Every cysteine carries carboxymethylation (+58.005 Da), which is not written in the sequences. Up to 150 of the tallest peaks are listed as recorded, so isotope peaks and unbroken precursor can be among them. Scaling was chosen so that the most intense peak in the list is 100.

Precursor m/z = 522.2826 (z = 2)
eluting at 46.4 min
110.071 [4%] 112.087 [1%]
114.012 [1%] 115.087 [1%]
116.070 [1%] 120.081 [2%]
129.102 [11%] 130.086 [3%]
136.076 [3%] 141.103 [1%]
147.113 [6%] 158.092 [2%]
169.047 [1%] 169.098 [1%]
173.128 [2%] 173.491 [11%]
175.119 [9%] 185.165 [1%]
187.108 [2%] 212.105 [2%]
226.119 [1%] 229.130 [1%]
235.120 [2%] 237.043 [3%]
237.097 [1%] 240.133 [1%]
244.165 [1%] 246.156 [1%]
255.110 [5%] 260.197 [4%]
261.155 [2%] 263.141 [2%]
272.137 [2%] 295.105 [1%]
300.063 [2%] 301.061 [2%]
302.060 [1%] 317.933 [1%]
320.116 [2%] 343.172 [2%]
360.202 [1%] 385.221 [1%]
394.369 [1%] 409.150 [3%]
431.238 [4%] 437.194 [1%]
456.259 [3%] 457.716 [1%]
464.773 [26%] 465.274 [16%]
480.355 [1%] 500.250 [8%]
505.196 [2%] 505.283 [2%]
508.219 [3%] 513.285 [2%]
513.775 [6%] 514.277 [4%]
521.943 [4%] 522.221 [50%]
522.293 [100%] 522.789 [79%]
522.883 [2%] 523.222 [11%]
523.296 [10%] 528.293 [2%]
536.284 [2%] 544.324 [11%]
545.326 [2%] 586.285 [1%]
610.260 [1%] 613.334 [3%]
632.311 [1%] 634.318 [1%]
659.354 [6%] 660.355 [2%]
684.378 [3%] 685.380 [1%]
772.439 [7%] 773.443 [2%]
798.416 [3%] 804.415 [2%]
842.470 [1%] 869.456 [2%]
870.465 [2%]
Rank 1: DRIDIANAR
Probability correct: 99%
Modified residues: none; Molecular formula: C42H74N16O15; Mass error: -1.3 ppm; Measured neutral mass: 1042.551 Da; Stretches of unproven order: none
Peak assignments: 175.119: y1, 246.156: y2, 360.202: y3, 431.238: y4, 544.324: y5, 659.354: y6, 772.439: y7, 464.773: y8^2, 272.137: b2, 385.221: b3, 500.250: b4, 613.334: b5, 684.378: b6, 798.416: b7, 869.456: b8, 158.092: y1-NH3, 229.130: y2-NH3, 343.172: y3-NH3, 456.259: y8-NH3^2, 255.110: b2-NH3, 513.285: precursor-H2O^2, 513.775: precursor-NH3^2, 112.087: imm(R-NH3), 465.274: y8^2 13C, 514.277: precursor-NH3^2 13C, 545.326: y5 13C, 660.355: y6 13C, 685.380: b6 13C, 773.443: y7 13C, 870.465: b8 13C

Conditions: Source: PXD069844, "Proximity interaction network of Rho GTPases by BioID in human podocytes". The sample material stems from Homo sapiens. Sample conditions: material: immortalized podocytes, streptavidin pulldown; treatment: BioID bait Cdc42; genotype: wild type. Protease used: trypsin. Mass spectrometer used: Orbitrap Fusion.